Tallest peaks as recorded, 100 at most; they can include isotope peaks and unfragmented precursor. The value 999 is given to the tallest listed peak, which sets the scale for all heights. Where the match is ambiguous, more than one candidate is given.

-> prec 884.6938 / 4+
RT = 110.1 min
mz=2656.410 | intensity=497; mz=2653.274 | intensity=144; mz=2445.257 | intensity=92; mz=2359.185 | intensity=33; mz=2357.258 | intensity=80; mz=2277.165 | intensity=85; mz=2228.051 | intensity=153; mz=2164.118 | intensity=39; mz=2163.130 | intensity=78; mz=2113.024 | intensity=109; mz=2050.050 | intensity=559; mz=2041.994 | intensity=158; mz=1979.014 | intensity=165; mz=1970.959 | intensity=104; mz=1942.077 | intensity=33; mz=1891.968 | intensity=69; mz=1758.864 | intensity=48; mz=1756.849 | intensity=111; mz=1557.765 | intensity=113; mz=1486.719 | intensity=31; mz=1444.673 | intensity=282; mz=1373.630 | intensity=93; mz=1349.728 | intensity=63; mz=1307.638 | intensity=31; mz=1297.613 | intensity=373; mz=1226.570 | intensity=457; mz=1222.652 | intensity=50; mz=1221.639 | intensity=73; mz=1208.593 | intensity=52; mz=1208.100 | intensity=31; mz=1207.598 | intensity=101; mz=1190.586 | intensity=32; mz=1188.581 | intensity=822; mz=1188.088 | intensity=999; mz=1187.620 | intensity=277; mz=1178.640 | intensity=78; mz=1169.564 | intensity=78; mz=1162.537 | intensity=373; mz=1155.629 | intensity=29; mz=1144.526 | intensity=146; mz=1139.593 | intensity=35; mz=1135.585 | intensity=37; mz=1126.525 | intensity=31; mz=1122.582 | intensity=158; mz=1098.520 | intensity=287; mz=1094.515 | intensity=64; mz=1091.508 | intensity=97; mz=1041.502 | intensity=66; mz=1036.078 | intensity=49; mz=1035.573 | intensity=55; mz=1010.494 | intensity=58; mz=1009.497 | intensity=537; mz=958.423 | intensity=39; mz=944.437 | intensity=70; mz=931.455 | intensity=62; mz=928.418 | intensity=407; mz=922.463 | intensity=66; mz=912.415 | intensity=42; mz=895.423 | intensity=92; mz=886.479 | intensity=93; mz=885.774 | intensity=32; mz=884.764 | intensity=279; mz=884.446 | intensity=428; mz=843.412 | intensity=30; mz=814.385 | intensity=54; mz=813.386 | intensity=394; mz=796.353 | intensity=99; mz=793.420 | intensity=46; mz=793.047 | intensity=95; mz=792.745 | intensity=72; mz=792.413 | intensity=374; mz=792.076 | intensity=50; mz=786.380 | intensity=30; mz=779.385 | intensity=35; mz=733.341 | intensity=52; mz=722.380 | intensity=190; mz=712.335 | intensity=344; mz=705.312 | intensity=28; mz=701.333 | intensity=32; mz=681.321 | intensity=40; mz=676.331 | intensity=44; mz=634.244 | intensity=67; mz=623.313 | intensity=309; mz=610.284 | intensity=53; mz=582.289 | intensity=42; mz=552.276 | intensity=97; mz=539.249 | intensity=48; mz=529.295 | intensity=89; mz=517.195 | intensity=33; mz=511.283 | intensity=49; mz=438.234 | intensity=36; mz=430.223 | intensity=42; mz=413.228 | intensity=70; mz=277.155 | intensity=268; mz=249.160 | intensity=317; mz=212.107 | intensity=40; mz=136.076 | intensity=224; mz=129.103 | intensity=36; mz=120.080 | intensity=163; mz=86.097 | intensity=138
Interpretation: GLSTAVGDEGGFAPNLASNEDALKVISEAVANAGYK
Posterior probability: 0.99
Modifications: none; Monoisotopic mass: 3534.7478 Da; Mass error: -0.5 ppm; Cleavages seen: 21 of 35; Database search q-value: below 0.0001; From protein: Enolase (eno, Q3KH92); Taxon: Pseudomonas fluorescens; Observed mass: 3534.746 Da; Residues the ladder does not order: G1-A5, G7-D8, E9-G11, E20-L23, E28-A29, A33-K36
Explained peaks:
L/I immonium: 86.097
F immonium: 120.080
y1-H2O: 129.103
Y immonium: 136.076
b5: 430.223
y4: 438.234
b6-H2O: 511.283
b6: 529.295
y5: 552.276
y6: 623.313
b8: 701.333
y7: 722.380
y23^3+: 792.076
y9: 922.463
b11: 944.437
y10: 1009.497
y10 13C: 1010.494
b12: 1091.508
y11: 1122.582
b13-H2O: 1144.526
b13: 1162.537
y23^2+: 1187.620
b25^2+: 1207.598
b25^2+ 13C: 1208.100
b25^2+ 13C2: 1208.593
y12: 1221.639
y12 13C: 1222.652
b27^2+: 1307.638
y13: 1349.728
b15: 1373.630
b16: 1486.719
b17: 1557.765
b19: 1758.864
y18: 1891.968
y19: 1979.014
y20: 2050.050
y21: 2163.130
y21 13C: 2164.118
y22: 2277.165
y24: 2445.257
Probably mixed in: YLFDAADVAQLFAGAGIDTPSDTRH/3 at m/z 884.43, with b2 277.155, y3 413.228, b4 539.249, b5 610.284, b6 681.321, y6 712.335, b7 796.353, y7 813.386, b8 895.423, b10 1094.515, y10 1098.520, y12 1226.570, y13 1297.613, y14 1444.673, y17 1756.849, y19 1970.959, y20 2041.994, y21 2113.024, y22 2228.051

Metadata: The sample material stems from Pseudomonas fluorescens. Sample conditions: material: cells; medium: BHI broth; time: 24 h growth; extract: whole-cell lysate, tryptic digest. Digestion enzyme: trypsin. Measured on TripleTOF 6600.